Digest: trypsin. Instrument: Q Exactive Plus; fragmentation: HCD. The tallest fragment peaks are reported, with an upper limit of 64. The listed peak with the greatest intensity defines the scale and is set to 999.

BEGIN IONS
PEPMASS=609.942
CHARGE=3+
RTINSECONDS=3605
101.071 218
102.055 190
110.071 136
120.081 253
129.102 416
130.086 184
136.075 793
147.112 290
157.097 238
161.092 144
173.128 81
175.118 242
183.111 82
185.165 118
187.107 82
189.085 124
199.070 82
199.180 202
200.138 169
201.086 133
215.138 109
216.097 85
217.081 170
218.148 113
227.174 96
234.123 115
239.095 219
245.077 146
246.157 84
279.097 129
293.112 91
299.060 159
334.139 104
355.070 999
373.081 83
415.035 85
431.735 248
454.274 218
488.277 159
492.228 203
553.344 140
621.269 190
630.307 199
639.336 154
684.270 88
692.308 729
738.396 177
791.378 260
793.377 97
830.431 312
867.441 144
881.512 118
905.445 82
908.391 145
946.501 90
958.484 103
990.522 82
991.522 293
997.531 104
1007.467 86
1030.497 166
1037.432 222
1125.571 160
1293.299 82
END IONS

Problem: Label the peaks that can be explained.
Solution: immonium E = 102.055, y1-H2O = 129.102, y1-NH3 = 130.086, immonium Y = 136.075, y1 = 147.112, y4 = 492.228, y5 = 621.269, b6 = 630.307, y6 = 692.308, y7 = 791.378, b7 = 793.377, b8 = 908.391, b9 = 1037.432

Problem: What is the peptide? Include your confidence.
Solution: SKAEDVYDEVAESEEK, high, 99%

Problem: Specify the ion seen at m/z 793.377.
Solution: It is b7 at m/z 793.377: the first 7 residues (SKAEDVY), charge 1+.

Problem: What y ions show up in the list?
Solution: y1, y4, y5, y6 and y7.

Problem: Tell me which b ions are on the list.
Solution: b6, b7, b8 and b9.

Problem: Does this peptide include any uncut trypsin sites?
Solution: Cleavage did not occur after K2; the total is 1.